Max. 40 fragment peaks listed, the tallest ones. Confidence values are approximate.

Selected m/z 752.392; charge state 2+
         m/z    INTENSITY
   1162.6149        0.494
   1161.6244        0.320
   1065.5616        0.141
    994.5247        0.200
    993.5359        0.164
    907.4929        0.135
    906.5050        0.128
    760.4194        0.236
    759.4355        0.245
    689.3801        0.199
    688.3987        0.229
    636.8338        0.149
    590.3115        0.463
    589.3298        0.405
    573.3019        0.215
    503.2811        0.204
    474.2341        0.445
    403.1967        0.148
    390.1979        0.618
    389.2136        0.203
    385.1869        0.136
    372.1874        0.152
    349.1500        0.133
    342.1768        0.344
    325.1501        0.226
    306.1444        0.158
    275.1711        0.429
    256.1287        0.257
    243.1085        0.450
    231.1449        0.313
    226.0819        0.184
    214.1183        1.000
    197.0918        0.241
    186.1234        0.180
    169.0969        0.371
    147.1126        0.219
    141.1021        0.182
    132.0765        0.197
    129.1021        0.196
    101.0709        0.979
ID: VNQPASFAVSLN(deam)GAK (confidence 0.99)
Modified residues: deamidation on N12; Chemical formula: C66H106N18O22; Theoretical neutral mass: 1502.7729 Da; Backbone bonds with an ion: 12 of 14; From protein: Filamin-A (FLNA, P21333); Position in protein: 2347-2361; Observed mass: 1502.769 Da; Residues the ladder does not order: V1-N2, G13-A14
Fragment annotation: 101.0709 is Q immonium; 129.1021 is y1-H2O; 141.1021 is int PA-CO; 147.1126 is y1; 169.0969 is int PA; 186.1234 is a2; 197.0918 is b2-NH3; 214.1183 is b2; 243.1085 is int NQ; 256.1287 is int PAS; 275.1711 is y3; 306.1444 is int ASF; 325.1501 is b3-NH3; 342.1768 is b3; 372.1874 is y4-H2O; 390.1979 is y4; 403.1967 is int PASF; 474.2341 is int PASFA; 503.2811 is y5; 573.3019 is int PASFAV; 590.3115 is y6; 636.8338 is y13-H2O²⁺; 689.3801 is y7; 760.4194 is y8; 907.4929 is y9; 994.5247 is y10; 1065.5616 is y11; 1162.6149 is y12

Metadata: The sample under study is from Homo sapiens. Sample conditions: clinical group: histologically normal; time: adult; material: esophagus; extract: SDS-PAGE gel protein fractionation; method: gel fractionation, LTQ Orbitrap Velos; fraction: 14. enzyme=trypsin. Fragmentation was carried out by HCD.